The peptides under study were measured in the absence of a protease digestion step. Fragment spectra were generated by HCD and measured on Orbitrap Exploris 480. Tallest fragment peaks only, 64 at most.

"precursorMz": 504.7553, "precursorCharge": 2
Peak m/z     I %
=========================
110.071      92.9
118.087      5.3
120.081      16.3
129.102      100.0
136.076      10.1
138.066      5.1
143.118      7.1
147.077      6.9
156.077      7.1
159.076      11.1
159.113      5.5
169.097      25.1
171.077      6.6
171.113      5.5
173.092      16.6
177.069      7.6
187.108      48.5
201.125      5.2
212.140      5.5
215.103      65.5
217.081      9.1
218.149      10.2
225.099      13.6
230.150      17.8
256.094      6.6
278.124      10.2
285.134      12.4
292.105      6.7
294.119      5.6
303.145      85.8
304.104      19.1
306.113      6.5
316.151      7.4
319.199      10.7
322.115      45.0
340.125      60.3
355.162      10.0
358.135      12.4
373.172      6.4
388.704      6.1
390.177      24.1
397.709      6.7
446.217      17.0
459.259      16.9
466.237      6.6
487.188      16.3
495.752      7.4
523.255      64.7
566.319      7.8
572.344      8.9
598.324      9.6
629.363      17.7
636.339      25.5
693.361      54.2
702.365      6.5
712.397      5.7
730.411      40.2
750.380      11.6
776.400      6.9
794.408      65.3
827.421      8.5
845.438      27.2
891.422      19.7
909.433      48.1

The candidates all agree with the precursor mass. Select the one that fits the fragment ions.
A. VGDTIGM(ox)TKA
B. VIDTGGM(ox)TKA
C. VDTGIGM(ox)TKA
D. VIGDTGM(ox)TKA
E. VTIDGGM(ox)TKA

C: VDTGIGM(ox)TKA. Match counts for b and y ions: 7 for A, 5 for B, 12 for C, 5 for D and 6 for E.

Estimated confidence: high
Labelled peaks: {"187.11": "a2+", "201.13": "y2-NH3+", "215.10": "b2+", "218.15": "y2+", "306.11": "int GM(ox)T", "316.15": "b3+", "319.20": "y3+", "355.16": "b4-H2O+", "373.17": "b4+", "388.70": "y8-H2O++", "397.71": "y8++", "446.22": "y9-H2O++", "459.26": "y5-CH4SO+", "466.24": "y4+", "495.75": "prec-H2O++", "523.26": "y5+", "572.34": "y6-CH4SO+", "629.36": "y7-CH4SO+", "636.34": "y6+", "693.36": "y7+", "730.41": "y8-CH4SO+", "776.40": "y8-H2O+", "794.41": "y8+", "845.44": "y9-CH4SO+", "891.42": "y9-H2O+", "909.43": "y9+"}